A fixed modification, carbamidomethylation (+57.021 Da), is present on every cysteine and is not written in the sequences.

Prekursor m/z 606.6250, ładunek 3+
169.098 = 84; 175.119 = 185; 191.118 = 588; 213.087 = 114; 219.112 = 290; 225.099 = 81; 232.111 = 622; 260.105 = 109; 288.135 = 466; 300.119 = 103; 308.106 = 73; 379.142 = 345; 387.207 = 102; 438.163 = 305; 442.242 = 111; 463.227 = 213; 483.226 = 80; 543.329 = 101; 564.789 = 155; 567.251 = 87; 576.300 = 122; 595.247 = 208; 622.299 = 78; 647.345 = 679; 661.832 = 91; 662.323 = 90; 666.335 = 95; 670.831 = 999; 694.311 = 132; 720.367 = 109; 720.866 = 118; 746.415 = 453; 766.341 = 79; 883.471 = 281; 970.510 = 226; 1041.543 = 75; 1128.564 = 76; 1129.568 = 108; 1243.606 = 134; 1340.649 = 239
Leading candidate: AFCVPDSASHVALSSNR
Match probability: 0.99
Modifications: only the fixed ones; Monoisotopic mass: 1816.8526 Da; Precursor mass error: +0.3 ppm; Matched intensity: 81%; Bond coverage: 13 of 16; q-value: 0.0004; Source protein: Phospholipid-binding protein (ybhB, Q1LRC1); Residues: 19-35; Organism: Cupriavidus metallidurans; Precursor neutral mass: 1816.853 Da; Cleavage: one end was not made by the enzyme; Order not shown by the fragments: A1-F2, S14-N16
Fragment matches:
169.098 = 84 (n/a); 175.119 = 185 (y1); 191.118 = 588 (a2); 213.087 = 114 (internal PD); 219.112 = 290 (b2); 225.099 = 81 (internal SH); 232.111 = 622 (internal CV-28); 260.105 = 109 (internal CV); 288.135 = 466 (n/a); 300.119 = 103 (internal PDS); 308.106 = 73 (internal FC); 379.142 = 345 (b3); 387.207 = 102 (n/a); 438.163 = 305 (n/a); 442.242 = 111 (y8^2); 463.227 = 213 (y4); 483.226 = 80 (n/a); 543.329 = 101 (n/a); 564.789 = 155 (y11^2); 567.251 = 87 (n/a); 576.300 = 122 (y5); 595.247 = 208 (internal PDSASH); 622.299 = 78 (y12^2); 647.345 = 679 (y6); 661.832 = 91 (y13-18^2); 662.323 = 90 (y13-17^2); 666.335 = 95 (n/a); 670.831 = 999 (y13^2); 694.311 = 132 (n/a); 720.367 = 109 (y14^2); 720.866 = 118 (y14^2 isotope); 746.415 = 453 (y7); 766.341 = 79 (n/a); 883.471 = 281 (y8); 970.510 = 226 (y9); 1041.543 = 75 (y10); 1128.564 = 76 (y11); 1129.568 = 108 (n/a); 1243.606 = 134 (y12); 1340.649 = 239 (y13)

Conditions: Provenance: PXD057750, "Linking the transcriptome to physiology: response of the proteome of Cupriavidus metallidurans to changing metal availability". Species: Cupriavidus metallidurans CH34. Cupriavidus metallidurans CH34 and its plasmid-free derivative AE104 were challenged with a toxic metal mix or starved of metals with EDTA and compared with untreated controls. Label-free bottom-up proteomics measured the proteome changes after 3 hours (1.5 cell duplications), in soluble and membrane fractions. Sample conditions: medium: Tris-buffered mineral salt medium with sodium gluconate. The protease used was trypsin. MS2 spectra: HCD, acquired on Orbitrap Exploris 480.